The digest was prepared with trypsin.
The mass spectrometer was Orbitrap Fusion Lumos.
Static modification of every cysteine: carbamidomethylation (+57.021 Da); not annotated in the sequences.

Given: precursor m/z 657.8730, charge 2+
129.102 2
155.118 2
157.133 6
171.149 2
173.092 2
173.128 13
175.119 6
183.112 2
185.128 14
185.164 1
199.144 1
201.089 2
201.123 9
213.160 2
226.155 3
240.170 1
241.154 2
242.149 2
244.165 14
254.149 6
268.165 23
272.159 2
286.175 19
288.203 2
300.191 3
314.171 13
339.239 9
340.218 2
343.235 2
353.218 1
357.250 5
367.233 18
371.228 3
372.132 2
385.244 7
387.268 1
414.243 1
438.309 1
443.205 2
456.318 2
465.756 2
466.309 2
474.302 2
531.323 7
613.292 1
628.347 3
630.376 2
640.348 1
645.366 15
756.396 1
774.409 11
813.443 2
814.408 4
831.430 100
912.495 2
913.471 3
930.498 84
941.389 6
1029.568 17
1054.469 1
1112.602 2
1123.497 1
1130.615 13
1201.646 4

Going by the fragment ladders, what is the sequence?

Taking the precursor at m/z 657.8730 with its charge of 2+, we get a neutral mass of 1313.731 Da.

y ladder (C-terminus first), start = water + proton (19.018):
y1 175.119: +156.101 = R
y2 288.203: +113.084 = L/I
y3 387.268: +99.065 = V
y4 474.302: +87.034 = S
y5 531.323: +57.021 = G
y6 645.366: +114.043 = N
y7 774.409: +129.043 = E
y8 831.430: +57.021 = G
y9 930.498: +99.068 = V
y10 1029.568: +99.070 = V
y11 1130.615: +101.047 = T
y12 1201.646: +71.031 = A
From the final y ion to the whole peptide (MH+): 113.09 = L/I

In the b series, reading runs from the N-terminus and begins at a proton (1.007):
b2 185.128: +184.121 = a gap consistent with A + L/I
b3 286.175: +101.047 = T
b4 385.244: +99.069 = V

The peptide in the match is LATVVGENGSVLR, at 1313.730 Da by calculation. The masses do not tell L from I, so that choice is not read from the ladders.

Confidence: 99%
Peak identities: 831.430 y8, 930.498 y9, 268.165 b3-H2O, 286.175 b3, 367.233 b4-H2O, 1029.568 y10, 645.366 y6, 185.128 b2, 173.128 internal TV-CO, 1130.615 y11, 774.409 y7, 201.123 internal TV, 385.244 b4, 531.323 y5, 175.119 y1, 157.133 a2, 254.149 internal ATV-H2O, 357.250 a4, 814.408 y8-NH3, 1201.646 y12, 913.471 y9-NH3, 300.191 internal TVV, 371.228 internal ATVV, 465.756 y9++, 288.203 y2, 173.092 internal AT, 183.112 internal TV-H2O, 171.149 internal VV-CO, 474.302 y4, 272.159 internal ATV, 912.495 y9-H2O, 1112.602 y11-H2O, 213.160 internal VL, 756.396 y7-H2O, 185.164 internal VL-CO, 199.144 internal VV, 387.268 y3